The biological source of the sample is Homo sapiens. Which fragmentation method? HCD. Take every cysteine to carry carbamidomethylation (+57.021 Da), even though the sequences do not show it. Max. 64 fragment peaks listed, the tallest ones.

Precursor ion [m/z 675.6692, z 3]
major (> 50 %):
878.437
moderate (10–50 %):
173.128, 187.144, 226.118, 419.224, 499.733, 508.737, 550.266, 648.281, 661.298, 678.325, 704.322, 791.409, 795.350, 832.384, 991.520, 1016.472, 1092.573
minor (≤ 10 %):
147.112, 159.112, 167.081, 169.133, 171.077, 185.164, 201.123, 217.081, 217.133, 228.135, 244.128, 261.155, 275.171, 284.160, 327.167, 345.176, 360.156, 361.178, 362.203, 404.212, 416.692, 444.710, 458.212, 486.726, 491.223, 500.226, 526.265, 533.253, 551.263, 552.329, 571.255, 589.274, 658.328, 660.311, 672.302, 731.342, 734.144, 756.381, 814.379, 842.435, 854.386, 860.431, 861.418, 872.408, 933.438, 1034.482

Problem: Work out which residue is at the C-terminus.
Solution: Lysine, written K.

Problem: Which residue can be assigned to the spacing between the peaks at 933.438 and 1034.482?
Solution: The spacing comes out at 101.044. That corresponds to threonine (T), residue mass 101.048.

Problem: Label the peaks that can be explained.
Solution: y1 147.11; y2 261.16; y3 362.20; y4 419.22; y5 550.27; y6 678.33; y7 791.41; y8 878.44; y9 991.52; y10 1092.57; b2 217.08; b3 345.18; b6 704.32; b7 832.38; b7++ 416.69; b8 933.44; b9 1034.48; y2-NH3 244.13; y6-H2O 660.31; y6-NH3 661.30; y8-H2O 860.43; y8-NH3 861.42; b3-H2O 327.17; b7-H2O 814.38; b8-H2O++ 458.21; b9-H2O 1016.47; b9-H2O++ 508.74; int(IS-CO) 173.13; int(IS) 201.12; int(PFD) 360.16

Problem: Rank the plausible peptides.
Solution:
* TDKPFDQTTISLQMGTNK - 0.99

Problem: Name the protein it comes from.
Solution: Calponin-3 (CNN3, Q15417), residues 195 to 212.

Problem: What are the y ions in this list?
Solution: y1, y2, y3, y4, y5, y6, y7, y8, y9 and y10.

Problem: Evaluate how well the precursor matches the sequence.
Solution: By calculation the m/z is 675.6701, which means an error of -1.3 ppm.

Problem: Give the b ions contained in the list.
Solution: b2, b3, b6, b7, b8 and b9.